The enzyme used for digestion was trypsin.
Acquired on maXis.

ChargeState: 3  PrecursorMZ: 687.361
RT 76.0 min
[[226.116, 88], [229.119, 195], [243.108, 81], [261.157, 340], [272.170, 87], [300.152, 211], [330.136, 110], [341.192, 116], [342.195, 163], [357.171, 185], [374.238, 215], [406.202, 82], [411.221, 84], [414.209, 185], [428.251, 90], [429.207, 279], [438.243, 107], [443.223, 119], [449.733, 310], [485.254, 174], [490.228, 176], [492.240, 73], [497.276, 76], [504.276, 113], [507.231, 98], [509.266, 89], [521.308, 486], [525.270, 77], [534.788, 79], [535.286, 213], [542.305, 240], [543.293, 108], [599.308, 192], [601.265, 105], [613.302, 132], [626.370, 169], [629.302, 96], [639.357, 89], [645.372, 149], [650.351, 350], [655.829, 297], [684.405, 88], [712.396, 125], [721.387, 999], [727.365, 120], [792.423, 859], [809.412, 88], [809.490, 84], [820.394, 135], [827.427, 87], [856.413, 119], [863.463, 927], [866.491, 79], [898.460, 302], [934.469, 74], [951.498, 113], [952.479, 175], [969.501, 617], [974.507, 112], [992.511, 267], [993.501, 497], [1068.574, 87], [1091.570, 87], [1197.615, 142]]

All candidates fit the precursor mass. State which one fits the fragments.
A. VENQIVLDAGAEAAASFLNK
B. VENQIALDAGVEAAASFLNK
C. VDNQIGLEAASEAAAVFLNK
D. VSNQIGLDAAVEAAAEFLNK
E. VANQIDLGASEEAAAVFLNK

VSNQIGLDAAVEAAAEFLNK, labeled D.

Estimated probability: 99%
Assignments:
* 229.119 = internal-LD
* 243.108 = internal-NQ
* 261.157 = y2
* 374.238 = y3
* 429.207 = b4
* 443.223 = internal-SNQI
* 504.276 = y4-NH3
* 521.308 = y4
* 525.270 = b5-NH3
* 599.308 = b6
* 650.351 = y5
* 684.405 = a7
* 712.396 = b7
* 721.387 = y6
* 792.423 = y7
* 809.412 = b8-H2O
* 827.427 = b8
* 863.463 = y8
* 898.460 = b9
* 951.498 = b10-H2O
* 952.479 = b10-NH3
* 969.501 = b10
* 974.507 = y9-H2O
* 992.511 = y9
* 1068.574 = b11
* 1091.570 = y10
* 1197.615 = b12